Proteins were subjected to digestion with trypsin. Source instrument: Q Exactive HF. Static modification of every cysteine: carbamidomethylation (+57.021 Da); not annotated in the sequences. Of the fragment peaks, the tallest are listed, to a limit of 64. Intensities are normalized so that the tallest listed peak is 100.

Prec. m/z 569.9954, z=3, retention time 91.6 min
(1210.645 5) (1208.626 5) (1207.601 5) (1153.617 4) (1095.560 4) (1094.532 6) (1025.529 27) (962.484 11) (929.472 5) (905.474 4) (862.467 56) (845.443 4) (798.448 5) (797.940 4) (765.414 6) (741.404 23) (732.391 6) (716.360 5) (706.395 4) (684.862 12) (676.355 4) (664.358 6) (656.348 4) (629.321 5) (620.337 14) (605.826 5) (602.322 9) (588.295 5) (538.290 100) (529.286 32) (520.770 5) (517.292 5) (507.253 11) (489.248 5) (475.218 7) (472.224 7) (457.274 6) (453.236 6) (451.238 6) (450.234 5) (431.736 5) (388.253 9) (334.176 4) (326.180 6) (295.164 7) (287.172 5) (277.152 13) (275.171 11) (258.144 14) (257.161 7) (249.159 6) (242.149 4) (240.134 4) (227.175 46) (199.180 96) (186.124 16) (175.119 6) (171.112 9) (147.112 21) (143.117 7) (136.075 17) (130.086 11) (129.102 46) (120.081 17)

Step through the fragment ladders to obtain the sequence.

Converting the precursor at m/z 569.9954 (3+) to neutral mass gives 1706.964 Da.

y series from the C-terminal end, starting value H2O + H+ (19.018):
y1 147.112: +128.094 = K
y2 275.171: +128.059 = Q
y3 388.253: +113.082 = L/I
y4 517.292: +129.039 = E
y5 664.358: +147.066 = F
y6 765.414: +101.056 = T
y7 862.467: +97.053 = P
y8 1025.529: +163.062 = Y
y9 1153.617: +128.088 = K
y10 1210.645: +57.028 = G
Intact peptide (MH+) less the final y ion: 497.33 = a gap that this step does not resolve

Combined: [gap 497.33]GKYPTFELQK. These steps give only the mass of each gap. Read L as L or I.

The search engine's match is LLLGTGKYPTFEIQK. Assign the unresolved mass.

LLLGT weighs 497.321, for the gap of 497.33.
Total: 1706.961 Da calculated, 1706.964 Da from the precursor.

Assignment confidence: near certain
Fragment annotation: 120.081 [imm(F)], 129.102 [y1-H2O], 130.086 [y1-NH3], 136.075 [imm(Y)], 143.117 [int. LG-CO], 147.112 [y1], 171.112 [int. LG], 186.124 [int. GK], 199.180 [a2], 227.175 [b2], 242.149 [int. IQ], 257.161 [y2-H2O], 258.144 [y2-NH3], 275.171 [y2], 287.172 [int. TGK], 388.253 [y3], 431.736 [y7^2], 450.234 [int. TGKY], 475.218 [int. PTFE], 517.292 [y4], 605.826 [y10^2], 656.348 [y11^2], 664.358 [y5], 676.355 [y12-NH3^2], 684.862 [y12^2], 716.360 [int. PTFEIQ], 732.391 [y13-H2O^2], 741.404 [y13^2], 765.414 [y6], 797.940 [y14^2], 798.448 [y14^2 M+1], 845.443 [y7-NH3], 862.467 [y7], 1025.529 [y8], 1153.617 [y9], 1210.645 [y10]